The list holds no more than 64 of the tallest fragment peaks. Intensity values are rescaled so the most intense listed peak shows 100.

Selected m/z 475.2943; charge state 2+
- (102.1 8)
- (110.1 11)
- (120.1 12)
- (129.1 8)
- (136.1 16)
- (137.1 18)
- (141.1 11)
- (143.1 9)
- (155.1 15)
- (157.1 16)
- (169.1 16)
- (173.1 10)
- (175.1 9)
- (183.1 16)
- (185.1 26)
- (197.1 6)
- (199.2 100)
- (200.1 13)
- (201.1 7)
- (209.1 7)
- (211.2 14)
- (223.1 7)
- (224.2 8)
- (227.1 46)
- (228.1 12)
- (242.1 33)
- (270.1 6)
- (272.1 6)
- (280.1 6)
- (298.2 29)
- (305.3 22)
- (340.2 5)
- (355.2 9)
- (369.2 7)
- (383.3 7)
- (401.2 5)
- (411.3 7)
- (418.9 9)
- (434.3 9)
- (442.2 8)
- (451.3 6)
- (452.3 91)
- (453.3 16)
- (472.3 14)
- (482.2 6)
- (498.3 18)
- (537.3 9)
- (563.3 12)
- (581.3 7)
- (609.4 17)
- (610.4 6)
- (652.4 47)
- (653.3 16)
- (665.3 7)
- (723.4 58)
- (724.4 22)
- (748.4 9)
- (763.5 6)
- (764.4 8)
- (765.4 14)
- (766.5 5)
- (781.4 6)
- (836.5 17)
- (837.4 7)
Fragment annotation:
m/z 137.1: y1-H2O
m/z 155.1: y1
m/z 199.2: a2
m/z 209.1: b2-H2O
m/z 224.2: y2-H2O
m/z 227.1: b2
m/z 242.1: y2
m/z 280.1: b3-H2O
m/z 298.2: b3
m/z 355.2: y3
m/z 369.2: b4
m/z 418.9: y8++
m/z 434.3: y4-H2O
m/z 452.3: y4
m/z 453.3: y4 isotope
m/z 498.3: b5
m/z 563.3: y5-H2O
m/z 581.3: y5
m/z 652.4: y6
m/z 653.3: y6 isotope
m/z 723.4: y7
m/z 724.4: y7 isotope
m/z 836.5: y8
m/z 837.4: y8 isotope
Top candidate: LLAAEPLSK[Label:13C(6)15N(2)] (confident, 99%)
Molecular formula: C37[13C]6H76N8[15N]2O13 | Calculated mass: 948.5735 Da | Precursor mass error: +0.5 ppm | Intensity explained: 60% | Bonds covered: 8 of 8

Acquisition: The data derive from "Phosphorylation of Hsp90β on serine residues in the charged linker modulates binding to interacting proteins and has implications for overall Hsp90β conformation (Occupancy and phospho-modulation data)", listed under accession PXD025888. The sample under study is from Homo sapiens. The experiment used Orbitrap Fusion as its mass spectrometer. Fragment masses are of low resolution, good to about 0.5 m/z.